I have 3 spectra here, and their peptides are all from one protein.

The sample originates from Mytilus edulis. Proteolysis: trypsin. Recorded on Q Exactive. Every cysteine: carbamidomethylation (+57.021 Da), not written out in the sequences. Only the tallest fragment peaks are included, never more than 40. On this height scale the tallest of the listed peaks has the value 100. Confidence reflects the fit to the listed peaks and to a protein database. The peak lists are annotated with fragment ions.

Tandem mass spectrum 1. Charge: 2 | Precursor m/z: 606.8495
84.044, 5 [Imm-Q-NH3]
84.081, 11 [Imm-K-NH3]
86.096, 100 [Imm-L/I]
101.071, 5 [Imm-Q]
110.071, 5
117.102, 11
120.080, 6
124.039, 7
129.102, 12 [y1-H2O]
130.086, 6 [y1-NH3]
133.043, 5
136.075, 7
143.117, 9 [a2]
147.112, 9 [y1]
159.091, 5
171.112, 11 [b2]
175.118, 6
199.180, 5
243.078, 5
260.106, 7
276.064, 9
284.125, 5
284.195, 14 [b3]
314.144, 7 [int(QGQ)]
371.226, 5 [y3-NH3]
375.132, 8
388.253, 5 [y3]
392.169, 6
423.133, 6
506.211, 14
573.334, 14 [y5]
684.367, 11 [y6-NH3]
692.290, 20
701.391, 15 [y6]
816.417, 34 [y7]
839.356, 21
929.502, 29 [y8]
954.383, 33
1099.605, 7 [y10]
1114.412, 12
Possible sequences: {"LGILDQGQQIK": 0.99}

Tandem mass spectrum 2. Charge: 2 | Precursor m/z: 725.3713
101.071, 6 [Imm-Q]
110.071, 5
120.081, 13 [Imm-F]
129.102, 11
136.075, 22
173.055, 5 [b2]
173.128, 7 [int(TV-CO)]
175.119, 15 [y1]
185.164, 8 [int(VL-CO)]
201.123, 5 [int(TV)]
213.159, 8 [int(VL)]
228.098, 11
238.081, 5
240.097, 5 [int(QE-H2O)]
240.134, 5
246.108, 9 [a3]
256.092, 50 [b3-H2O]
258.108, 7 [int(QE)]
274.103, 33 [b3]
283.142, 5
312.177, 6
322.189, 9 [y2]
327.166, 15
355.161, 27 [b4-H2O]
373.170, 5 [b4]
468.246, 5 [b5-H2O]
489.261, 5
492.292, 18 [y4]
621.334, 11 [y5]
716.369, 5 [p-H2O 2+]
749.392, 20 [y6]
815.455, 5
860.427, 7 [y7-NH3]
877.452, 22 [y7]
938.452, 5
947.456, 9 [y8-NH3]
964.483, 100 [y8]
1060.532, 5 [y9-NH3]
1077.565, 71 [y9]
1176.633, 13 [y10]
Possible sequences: {"DGTVLSQQEGIFR": 0.99}

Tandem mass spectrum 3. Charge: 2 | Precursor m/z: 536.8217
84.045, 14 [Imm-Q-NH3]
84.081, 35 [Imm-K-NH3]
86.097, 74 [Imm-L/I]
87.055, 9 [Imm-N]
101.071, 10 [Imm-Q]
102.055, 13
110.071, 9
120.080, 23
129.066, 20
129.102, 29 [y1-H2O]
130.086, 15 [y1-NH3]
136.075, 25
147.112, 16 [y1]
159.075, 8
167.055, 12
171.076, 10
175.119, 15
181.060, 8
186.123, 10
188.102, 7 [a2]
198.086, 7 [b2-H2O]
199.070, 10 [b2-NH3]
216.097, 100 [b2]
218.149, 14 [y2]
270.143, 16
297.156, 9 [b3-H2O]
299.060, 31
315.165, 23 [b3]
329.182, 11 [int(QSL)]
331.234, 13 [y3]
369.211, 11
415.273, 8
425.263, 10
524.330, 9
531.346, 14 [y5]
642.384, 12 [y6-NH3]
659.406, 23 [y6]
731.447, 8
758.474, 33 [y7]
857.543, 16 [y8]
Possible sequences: {"TNVVQSLIAK": 0.99}

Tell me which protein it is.
Phosphatidylinositol-3-phosphatase SAC1 (MEDL_58254, A0A8S3UIQ5).

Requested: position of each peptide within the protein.
DGTVLSQQEGIFR (340-352), TNVVQSLIAK (362-371), LGILDQGQQIK (381-391).

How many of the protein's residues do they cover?
Residue count: 34 covered of 570 total (6%).